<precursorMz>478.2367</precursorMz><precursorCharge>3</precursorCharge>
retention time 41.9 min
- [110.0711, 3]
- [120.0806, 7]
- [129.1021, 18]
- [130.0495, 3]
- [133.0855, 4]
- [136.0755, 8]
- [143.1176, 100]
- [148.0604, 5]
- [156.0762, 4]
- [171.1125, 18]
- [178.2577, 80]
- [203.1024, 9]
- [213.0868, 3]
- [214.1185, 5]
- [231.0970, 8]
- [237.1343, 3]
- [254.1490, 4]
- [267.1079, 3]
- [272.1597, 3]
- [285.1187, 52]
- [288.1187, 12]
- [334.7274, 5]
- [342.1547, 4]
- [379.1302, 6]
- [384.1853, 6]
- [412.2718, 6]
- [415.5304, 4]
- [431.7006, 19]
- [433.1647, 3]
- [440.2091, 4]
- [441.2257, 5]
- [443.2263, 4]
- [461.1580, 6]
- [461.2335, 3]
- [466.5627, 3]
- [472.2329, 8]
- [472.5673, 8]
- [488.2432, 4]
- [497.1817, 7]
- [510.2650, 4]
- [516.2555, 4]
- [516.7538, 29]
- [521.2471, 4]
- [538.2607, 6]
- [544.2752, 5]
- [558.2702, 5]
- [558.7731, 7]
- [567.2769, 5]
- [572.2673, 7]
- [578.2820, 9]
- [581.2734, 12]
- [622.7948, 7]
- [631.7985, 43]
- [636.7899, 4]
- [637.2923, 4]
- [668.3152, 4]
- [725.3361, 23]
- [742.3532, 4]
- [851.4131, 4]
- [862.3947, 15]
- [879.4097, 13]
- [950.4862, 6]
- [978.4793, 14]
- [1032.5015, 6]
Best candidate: GLTEGLHGFHVHE (99%)
Elemental formula: C64H93N19O19
Mass error: -0.9 ppm
Bond coverage: 11 of 12
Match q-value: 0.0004
Protein: Superoxide dismutase [Cu-Zn] (SOD1, P00441)
Protein positions: 38-50
Precursor neutral mass: 1431.688 Da
Residues whose order the peaks leave open: G1-L2
Matched peaks:
148.0604	y1
285.1187	y2
384.1853	y3
521.2471	y4
668.3152	y5
725.3361	y6
862.3947	y7
431.7006	y7++
488.2432	y8++
1032.5015	y9
516.7538	y9++
581.2734	y10++
631.7985	y11++
171.1125	b2
272.1597	b3
130.0495	y1-H2O
267.1079	y2-H2O
572.2673	y10-H2O++
622.7948	y11-H2O++
254.1490	b3-H2O
440.2091	b5-H2O
516.2555	b10-H2O++
143.1176	a2
472.2329	p-H2O+++
203.1024	internal TE-CO
213.0868	internal TE-H2O
231.0970	internal TE
237.1343	internal HV
288.1187	internal TEG
342.1547	internal HGF
441.2257	internal GFHV
110.0711	immonium H
120.0806	immonium F
472.5673	p-H2O+++ isotope

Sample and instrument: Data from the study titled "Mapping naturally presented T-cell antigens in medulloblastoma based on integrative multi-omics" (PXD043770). The sample under study is from Homo sapiens. Sample conditions: material: brain tumor tissue; clinical group: medulloblastoma; extract: HLA class II immunoprecipitation (Tü39 and L243). No protease was added before measurement. Spectra were recorded on Orbitrap Fusion Lumos using HCD fragmentation.